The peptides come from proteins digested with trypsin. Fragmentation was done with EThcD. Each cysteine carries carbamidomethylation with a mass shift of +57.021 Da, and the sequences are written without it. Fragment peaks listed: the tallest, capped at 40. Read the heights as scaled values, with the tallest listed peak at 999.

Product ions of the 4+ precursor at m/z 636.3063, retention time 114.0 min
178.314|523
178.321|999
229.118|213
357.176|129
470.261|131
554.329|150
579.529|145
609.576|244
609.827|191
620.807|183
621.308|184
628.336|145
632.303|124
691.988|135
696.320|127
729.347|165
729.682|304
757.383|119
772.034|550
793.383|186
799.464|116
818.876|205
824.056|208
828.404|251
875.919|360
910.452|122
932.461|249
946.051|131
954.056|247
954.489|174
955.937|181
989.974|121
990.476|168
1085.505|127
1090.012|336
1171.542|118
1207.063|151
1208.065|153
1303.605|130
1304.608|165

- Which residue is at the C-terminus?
  Lysine, written K.

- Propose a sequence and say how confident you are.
  DIQLFAAMSGDHNPVHLDAEYAK (prob. 0.99)

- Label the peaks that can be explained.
  - b2, 229.118
- b3, 357.176
- b4, 470.261
- z11 2+, 620.807
- z11 2+ iso1, 621.308
- y6, 696.320
- y20 3+, 729.347
- y20 3+ iso1, 729.682
- y21 3+, 772.034
- z7, 793.383
- z15 2+, 818.876
- c16 2+, 875.919
- c17 2+, 932.461
- c18 2+, 989.974
- c18 2+ iso1, 990.476
- z20 2+, 1085.505
- c20 2+, 1090.012
- c21 2+, 1171.542
- c22 2+, 1207.063
- c12, 1303.605
- c12 iso1, 1304.608

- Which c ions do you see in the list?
  c12, c16, c17, c18, c20, c21 and c22.

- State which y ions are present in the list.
  y6, y20 and y21.